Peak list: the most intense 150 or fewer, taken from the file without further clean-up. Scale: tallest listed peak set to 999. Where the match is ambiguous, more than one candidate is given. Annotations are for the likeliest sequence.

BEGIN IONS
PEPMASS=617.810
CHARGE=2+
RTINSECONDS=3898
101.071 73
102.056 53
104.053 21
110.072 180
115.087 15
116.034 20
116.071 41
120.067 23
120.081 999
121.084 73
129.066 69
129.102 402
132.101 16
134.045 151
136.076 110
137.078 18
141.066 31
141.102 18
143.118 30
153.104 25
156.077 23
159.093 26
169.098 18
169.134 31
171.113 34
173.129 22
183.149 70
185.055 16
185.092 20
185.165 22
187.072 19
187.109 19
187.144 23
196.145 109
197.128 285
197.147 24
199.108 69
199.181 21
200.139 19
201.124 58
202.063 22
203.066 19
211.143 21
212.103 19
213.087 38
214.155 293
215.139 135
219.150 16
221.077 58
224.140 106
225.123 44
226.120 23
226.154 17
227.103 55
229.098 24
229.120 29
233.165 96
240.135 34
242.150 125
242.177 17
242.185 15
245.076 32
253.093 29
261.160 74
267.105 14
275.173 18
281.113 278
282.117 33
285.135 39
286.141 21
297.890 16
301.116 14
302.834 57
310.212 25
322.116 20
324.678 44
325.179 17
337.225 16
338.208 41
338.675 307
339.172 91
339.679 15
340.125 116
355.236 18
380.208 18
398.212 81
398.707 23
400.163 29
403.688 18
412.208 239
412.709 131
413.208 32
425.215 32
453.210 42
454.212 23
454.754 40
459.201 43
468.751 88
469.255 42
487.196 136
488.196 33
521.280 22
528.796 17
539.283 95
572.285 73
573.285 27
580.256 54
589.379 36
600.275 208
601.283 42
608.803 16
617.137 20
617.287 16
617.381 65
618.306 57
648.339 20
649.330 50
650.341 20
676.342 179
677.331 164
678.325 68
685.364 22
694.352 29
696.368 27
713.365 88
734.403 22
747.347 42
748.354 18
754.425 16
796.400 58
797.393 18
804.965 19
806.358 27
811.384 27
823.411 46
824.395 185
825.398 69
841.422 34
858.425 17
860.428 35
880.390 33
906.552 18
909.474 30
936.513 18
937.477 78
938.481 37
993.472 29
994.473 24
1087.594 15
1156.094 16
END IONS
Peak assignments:
134.045,y1+ +D
281.113,y2+ +F
678.325,y5+ +HFL
880.390,y7+ +SD
993.472,y8+ +I
242.150,b2+ +QL
355.236,b3+ +I
694.352,b6+ +SDH
841.422,b7+ +F
116.034,y1-H2O+
224.140,b2-H2O+
225.123,b2-NH3+
337.225,b3-H2O+
338.208,b3-NH3+
539.283,b5-H2O+
676.342,b6-H2O+
677.331,b6-NH3+
338.675,b6-H2O++
823.411,b7-H2O+
824.395,b7-NH3+
412.208,b7-H2O++
937.477,b8-NH3+
468.751,b8-H2O++
101.071,a1+
214.155,a2+
608.803,p-H2O++
173.129,IS-CO internal
185.055,SD-H2O internal
201.124,IS internal
203.066,SD internal
233.165,FL-CO internal
253.093,DH internal
261.160,FL internal
285.135,HF internal
322.116,SDH-H2O internal
340.125,SDH internal
400.163,DHF internal
453.210,ISDH internal
487.196,SDHF internal
110.072,H immonium
120.081,F immonium
121.084,F immonium 13C
282.117,y2+ 13C
412.709,b7-H2O++ 13C
413.208,b7-H2O++ 13C2
454.212,ISDH internal 13C
469.255,b8-H2O++ 13C
488.196,SDHF internal 13C
825.398,b7-NH3+ 13C
938.481,b8-NH3+ 13C
994.473,y8+ 13C
Top hit: QLISDHFLFD (prob. 0.99)
Modifications: none
Elemental formula: C58H83N13O17
Calculated mass: 1233.6030 Da
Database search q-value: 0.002
Observed mass: 1233.605 Da

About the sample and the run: Material from Siniperca chuatsi was analysed. Recorded for this sample: material: fermented fish (Chouguiyu); treatment: spontaneous fermentation; time: 8 days fermentation; extract: peptide extract (0.01 M HCl, ethanol deproteinised). Take into account that no protease digestion was applied to these peptides. Fragmentation was carried out by HCD, with Q Exactive HF as the instrument.